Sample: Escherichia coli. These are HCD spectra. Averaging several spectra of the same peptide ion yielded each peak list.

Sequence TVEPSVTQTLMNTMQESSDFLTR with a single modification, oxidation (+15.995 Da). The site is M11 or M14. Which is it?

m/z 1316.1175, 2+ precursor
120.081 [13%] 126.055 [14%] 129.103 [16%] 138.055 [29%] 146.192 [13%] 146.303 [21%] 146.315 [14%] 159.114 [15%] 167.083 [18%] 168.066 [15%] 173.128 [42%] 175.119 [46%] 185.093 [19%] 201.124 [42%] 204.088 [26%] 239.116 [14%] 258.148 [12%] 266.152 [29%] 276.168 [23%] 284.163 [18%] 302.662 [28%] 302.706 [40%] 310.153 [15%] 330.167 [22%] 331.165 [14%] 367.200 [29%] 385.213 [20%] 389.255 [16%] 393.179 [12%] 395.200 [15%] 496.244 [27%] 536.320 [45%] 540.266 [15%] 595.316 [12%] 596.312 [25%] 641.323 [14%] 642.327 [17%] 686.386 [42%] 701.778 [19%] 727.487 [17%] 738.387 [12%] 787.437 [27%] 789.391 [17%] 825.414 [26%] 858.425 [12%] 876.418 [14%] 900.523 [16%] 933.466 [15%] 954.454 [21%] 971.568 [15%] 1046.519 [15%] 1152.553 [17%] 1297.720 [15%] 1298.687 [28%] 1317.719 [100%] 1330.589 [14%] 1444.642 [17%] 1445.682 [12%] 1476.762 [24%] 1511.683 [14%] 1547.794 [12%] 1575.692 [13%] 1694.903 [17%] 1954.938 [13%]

A fit to y11+ at 1330.589 and y12+ at 1444.642 is obtained with M14 and not with M11. The site turns out to be M14: TVEPSVTQTLMNTM(+15.99)QESSDFLTR.

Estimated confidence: 99%
Peak annotations: 175.12 y1+ | 276.17 y2+ | 389.26 y3+ | 536.32 y4+ | 738.39 y6+ | 825.41 y7+ | 954.45 y8+ | 1330.59 y11+ | 1444.64 y12+ | 1575.69 y13+ | 201.12 b2+ | 330.17 b3+ | 1511.68 y13-CH4SO+ | 1954.94 y17-CH4SO+ | 496.24 b5-H2O+ | 595.32 b6-H2O+ | 173.13 a2+ | 266.15 int. PSV-H2O | 284.16 int. PSV | 331.17 int. TQT | 385.21 int. PSVT | 120.08 F immonium